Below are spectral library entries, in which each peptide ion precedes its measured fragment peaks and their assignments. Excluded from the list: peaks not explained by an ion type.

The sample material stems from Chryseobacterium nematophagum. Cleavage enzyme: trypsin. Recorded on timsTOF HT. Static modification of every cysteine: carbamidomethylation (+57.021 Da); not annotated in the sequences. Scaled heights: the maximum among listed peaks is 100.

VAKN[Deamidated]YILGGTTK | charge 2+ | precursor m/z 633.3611
(315.166 4%) internal AKN[Deamidated]
(392.184 3%) internal N[Deamidated]YI
(406.229 5%) y4
(414.237 13%) b4
(463.251 27%) y5
(520.274 5%) internal KN[Deamidated]YI
(539.298 6%) y10-H2O++
(558.329 6%) y6-H2O
(576.337 40%) y6
(577.303 9%) b5
(624.356 6%) prec-H2O++
(662.389 7%) a6
(689.420 24%) y7
(690.384 12%) b6
(803.470 6%) b7
(852.483 51%) y8
(949.493 4%) y9-H2O
(967.510 68%) y9
(1000.544 4%) b10-H2O
(1077.585 17%) y10-H2O
(1095.607 83%) y10
(1166.643 50%) y11
(1265.713 100%) prec
Probability: 0.99

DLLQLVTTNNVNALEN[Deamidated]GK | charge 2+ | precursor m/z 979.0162
(201.124 21%) a2
(229.121 24%) b2
(319.165 16%) y3
(470.260 100%) b4
(583.341 30%) b5
(632.331 37%) y6
(664.406 22%) b6-H2O
(665.389 23%) b6-NH3
(682.409 23%) b6
(746.365 33%) y7
(783.457 39%) b7
(884.509 16%) b8
(970.503 17%) prec-NH3++
(1073.537 23%) y10
(1174.573 27%) y11
(1275.622 51%) y12
(1374.678 15%) y13
(1487.769 16%) y14
Probability: 0.90